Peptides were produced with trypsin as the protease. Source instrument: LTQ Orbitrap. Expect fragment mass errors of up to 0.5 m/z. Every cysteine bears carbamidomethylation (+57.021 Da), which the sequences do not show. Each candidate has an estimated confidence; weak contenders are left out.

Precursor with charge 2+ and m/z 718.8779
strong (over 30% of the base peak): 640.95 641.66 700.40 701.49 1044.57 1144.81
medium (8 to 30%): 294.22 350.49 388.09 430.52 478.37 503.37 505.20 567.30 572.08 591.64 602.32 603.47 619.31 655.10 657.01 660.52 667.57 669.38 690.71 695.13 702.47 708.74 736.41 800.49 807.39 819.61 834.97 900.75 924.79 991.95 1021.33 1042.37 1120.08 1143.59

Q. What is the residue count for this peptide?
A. 14 residues in total.

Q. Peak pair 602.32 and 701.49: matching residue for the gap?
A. The gap equals 99.17 and corresponds to valine (V), which has a residue mass of 99.07.

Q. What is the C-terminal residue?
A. Arginine, R.

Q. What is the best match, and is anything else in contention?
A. VGHVEDVVVDAAAR (99%)

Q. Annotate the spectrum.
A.
294.22  b3
503.37  y5
602.32  y6
619.31  b6-H2O
640.95  y12²⁺
669.38  y13²⁺
701.49  y7
702.47  y7 iso1
736.41  b7
800.49  y8
1044.57  y10
1143.59  y11